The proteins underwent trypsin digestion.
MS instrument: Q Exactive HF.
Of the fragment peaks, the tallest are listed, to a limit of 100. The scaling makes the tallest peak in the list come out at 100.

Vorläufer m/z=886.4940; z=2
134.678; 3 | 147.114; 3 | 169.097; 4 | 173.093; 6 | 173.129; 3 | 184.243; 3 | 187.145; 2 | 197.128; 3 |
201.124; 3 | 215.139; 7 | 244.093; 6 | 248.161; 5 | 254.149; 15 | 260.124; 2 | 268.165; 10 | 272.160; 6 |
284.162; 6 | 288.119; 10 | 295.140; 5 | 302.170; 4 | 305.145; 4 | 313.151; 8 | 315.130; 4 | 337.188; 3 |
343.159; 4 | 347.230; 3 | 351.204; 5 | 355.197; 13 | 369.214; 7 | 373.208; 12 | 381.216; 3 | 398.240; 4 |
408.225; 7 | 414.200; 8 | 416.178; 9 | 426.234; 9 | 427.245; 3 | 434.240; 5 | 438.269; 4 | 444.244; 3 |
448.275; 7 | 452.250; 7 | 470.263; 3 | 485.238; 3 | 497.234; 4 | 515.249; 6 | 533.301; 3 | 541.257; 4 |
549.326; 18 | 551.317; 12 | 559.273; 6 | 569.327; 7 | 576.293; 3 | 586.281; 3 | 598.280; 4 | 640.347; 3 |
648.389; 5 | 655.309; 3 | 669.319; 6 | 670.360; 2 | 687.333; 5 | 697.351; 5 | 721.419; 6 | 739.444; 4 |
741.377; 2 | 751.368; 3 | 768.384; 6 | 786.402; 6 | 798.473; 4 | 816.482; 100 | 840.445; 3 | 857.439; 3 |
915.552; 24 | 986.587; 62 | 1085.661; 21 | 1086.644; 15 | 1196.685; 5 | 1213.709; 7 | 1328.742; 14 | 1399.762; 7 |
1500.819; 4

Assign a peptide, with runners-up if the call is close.
ASITADQVAVPAVTTVTK
Confidence: confident, 99%

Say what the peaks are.
816.482 = y8, 986.587 = y10, 915.552 = y9, 1085.661 = y11, 549.326 = y5, 254.149 = b3-H2O, 1328.742 = y13, 355.197 = b4-H2O, 373.208 = b4, 288.119 = int(TAD), 268.165 = int(AVP), 426.234 = b5-H2O, 416.178 = int(TADQ), 414.200 = int(ADQV), 1399.762 = y14, 215.139 = int(IT), 448.275 = y4, 369.214 = int(PAVT), 1213.709 = y12, 569.327 = int(PAVTTV), 669.319 = b7-H2O, 173.093 = int(TA), 768.384 = b8-H2O, 244.093 = int(DQ), 786.402 = b8, 272.160 = b3, 559.273 = b6, 284.162 = int(SIT-H2O), 248.161 = y2, 1196.685 = y12-NH3, 648.389 = y6, 687.333 = b7, 302.170 = int(SIT), 541.257 = b6-H2O, 343.159 = int(DQV), 398.240 = int(QVAV), 169.097 = int(PA), 1500.819 = y15, 315.130 = int(ADQ), 798.473 = y8-H2O, 147.114 = y1, 197.128 = int(VP), 347.230 = y3, 201.124 = int(SI), 173.129 = int(SI-CO), 857.439 = b9, 444.244 = b5, 470.263 = int(PAVTT), 187.145 = int(IT-CO)

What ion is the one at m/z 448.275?
That peak, m/z 448.275, is y4: the last 4 residues (TVTK), charge 1+.

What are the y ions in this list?
y1, y2, y3, y4, y5, y6, y8, y9, y10, y11, y12, y13, y14 and y15.

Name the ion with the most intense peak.
The peak at m/z 816.482 is assigned to y8, which represents the last 8 residues (PAVTTVTK), charge 1+.

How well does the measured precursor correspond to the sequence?
With a calculated m/z of 886.4936, the error comes to +0.4 ppm.